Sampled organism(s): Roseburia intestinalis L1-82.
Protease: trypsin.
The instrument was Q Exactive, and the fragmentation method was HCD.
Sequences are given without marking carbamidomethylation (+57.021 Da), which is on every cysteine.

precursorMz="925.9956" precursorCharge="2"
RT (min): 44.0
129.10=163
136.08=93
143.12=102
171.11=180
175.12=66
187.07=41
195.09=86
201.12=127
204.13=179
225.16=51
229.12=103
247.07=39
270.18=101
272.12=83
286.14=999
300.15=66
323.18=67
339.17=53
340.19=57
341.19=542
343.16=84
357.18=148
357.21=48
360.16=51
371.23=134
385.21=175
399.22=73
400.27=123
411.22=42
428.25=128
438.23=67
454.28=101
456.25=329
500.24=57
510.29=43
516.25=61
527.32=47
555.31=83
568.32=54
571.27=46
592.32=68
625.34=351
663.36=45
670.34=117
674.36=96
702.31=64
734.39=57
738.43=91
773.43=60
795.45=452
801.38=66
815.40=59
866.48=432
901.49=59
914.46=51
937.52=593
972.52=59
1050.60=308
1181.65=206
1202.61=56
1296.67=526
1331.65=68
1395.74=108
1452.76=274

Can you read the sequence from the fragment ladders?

The neutral mass is 1849.977 Da for the 2+ precursor at m/z 925.9956.

y ladder from the C-terminus, baseline water + proton = 19.018:
y2 204.13: +185.11 = a gap that may be G + K (this step gives no order)
y3 341.19: +137.06 = H
y4 454.28: +113.09 = L/I
y5 568.32: +114.04 = N
y6 625.34: +57.02 = G
y7 738.43: +113.09 = L/I
y8 795.45: +57.02 = G
y9 866.48: +71.03 = A
y10 937.52: +71.04 = A
y11 1050.60: +113.08 = L/I
y12 1181.65: +131.05 = M
y13 1296.67: +115.02 = D
y14 1395.74: +99.07 = V
y15 1452.76: +57.02 = G
Interval from the last y ion to the full peptide (MH+): 398.22 = a gap that this step does not resolve

Start at 1.007 (a proton) and follow the b series from the N-terminus:
b2 171.11: +170.10 = a gap that may be A + V, or G + L/I (this step gives no order)
b3 286.14: +115.03 = D
b4 399.22: +113.08 = L/I
b5 456.25: +57.03 = G
b6 555.31: +99.06 = V
b7 670.34: +115.03 = D
b8 801.38: +131.04 = M
b9 914.46: +113.08 = L/I

Putting the steps together: <gap 170.10>DLGVDMLAAGLGNLH<gap 185.11>. This is not a full sequence. Read L as L or I.

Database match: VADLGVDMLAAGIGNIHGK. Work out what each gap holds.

170.10: VA, 170.106 by calculation
185.11: GK, 185.116 by calculation
Its calculated mass is 1849.972 Da, and the precursor gives 1849.977.

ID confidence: high
Ion assignments:
129.10 y1-H2O
143.12 a2
171.11 b2
187.07 AD internal
195.09 HG internal
201.12 DL-CO internal
204.13 y2
229.12 DL internal
247.07 DM internal
270.18 LGV internal
272.12 GVD internal
286.14 b3
300.15 ADL internal
323.18 y3-H2O
341.19 y3
357.18 ADLG internal
360.16 DML internal
371.23 a4
385.21 DLGV internal
399.22 b4
428.25 a5
438.23 b5-H2O
454.28 y4
456.25 b5
527.32 a6
555.31 b6
568.32 y5
625.34 y6
670.34 b7
738.43 y7
795.45 y8
801.38 b8
866.48 y9
914.46 b9
937.52 y10
1050.60 y11
1181.65 y12
1296.67 y13
1395.74 y14
1452.76 y15